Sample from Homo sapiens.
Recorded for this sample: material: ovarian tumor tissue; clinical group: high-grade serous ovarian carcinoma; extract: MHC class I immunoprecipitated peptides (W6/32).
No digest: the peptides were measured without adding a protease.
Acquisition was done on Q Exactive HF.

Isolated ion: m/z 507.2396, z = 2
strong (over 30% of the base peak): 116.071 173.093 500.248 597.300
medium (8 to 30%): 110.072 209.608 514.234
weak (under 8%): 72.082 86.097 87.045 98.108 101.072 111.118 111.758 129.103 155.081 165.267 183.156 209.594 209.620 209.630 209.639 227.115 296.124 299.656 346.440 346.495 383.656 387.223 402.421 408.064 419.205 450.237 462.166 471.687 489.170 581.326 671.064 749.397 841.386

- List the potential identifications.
  REVDPPM(ox)GP, probability 0.99

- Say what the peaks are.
  y1 +P 116.071 | y2 +G 173.093 | y5 +PPM(ox) 514.234 | b4 500.248 | b5 +P 597.300 | b7 +PM(ox) 841.386 | y2-H2O 155.081 | y5-CH4SO 450.237 | imm. V 72.082

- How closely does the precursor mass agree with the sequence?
  The mass error is -0.1 ppm, as the calculated m/z is 507.2397.

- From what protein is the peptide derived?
  B-cell CLL/lymphoma 9-like protein (BCL9L, Q86UU0), residues 759 to 767.